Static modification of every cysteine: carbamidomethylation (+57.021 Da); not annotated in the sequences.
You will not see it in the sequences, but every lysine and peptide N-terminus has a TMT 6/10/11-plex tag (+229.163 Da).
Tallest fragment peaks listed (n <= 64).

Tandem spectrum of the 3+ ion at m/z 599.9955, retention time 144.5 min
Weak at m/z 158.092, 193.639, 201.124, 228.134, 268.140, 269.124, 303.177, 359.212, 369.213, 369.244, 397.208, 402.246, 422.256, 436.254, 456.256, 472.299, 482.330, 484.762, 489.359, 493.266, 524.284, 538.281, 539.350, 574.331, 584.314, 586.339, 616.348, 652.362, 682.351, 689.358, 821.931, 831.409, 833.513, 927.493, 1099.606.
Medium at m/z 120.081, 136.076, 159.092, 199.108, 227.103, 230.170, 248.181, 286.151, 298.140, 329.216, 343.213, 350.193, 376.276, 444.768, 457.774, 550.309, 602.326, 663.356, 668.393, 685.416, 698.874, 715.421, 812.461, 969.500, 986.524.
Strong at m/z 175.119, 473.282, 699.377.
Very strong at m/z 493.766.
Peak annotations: 175.119 [y1], 303.177 [y2], 402.246 [y3], 473.282 [y4], 602.326 [y5], 699.377 [y6], 350.193 [y6(2+)], 812.461 [y7], 927.493 [y8], 193.639 [b1(2+)], 685.416 [b4], 343.213 [b4(2+)], 436.254 [b5(2+)], 986.524 [b6], 493.766 [b6(2+)], 1099.606 [b7], 550.309 [b7(2+)], 663.356 [b9(2+)], 698.874 [b10(2+)], 158.092 [y1-NH3], 286.151 [y2-NH3], 456.256 [y4-NH3], 584.314 [y5-H2O], 682.351 [y6-NH3], 482.330 [b2-NH3], 539.350 [b3-NH3], 668.393 [b4-NH3], 969.500 [b6-NH3], 484.762 [b6-H2O(2+)], 199.108 [internal PE-CO], 227.103 [internal PE], 228.134 [internal VQ], 298.140 [internal PEA], 397.208 [internal PEAV], 159.092 [imm. W], 230.170 [whole tag]
Match: RLGEWDLPEAVQR
ID confidence: confident
Modifications: only the fixed ones | Precursor mass error: -5.0 ppm | Explained intensity: 76% | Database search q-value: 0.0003 | Precursor neutral mass: 1796.965 Da | Residues whose order the peaks leave open: L2-E4

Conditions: This one is from Homo sapiens. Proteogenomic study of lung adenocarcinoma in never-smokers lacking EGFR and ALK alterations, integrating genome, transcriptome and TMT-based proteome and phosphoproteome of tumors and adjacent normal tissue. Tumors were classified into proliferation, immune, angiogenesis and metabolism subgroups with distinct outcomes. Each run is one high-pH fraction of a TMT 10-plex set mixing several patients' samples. Recorded for this sample: material: lung tissue; clinical group: never-smoker lung adenocarcinoma without EGFR or ALK alteration; extract: tryptic peptides, high-pH reversed-phase fraction, global proteome; fraction: 14. Proteolytic enzyme: trypsin. Run on Q Exactive, fragmented with HCD.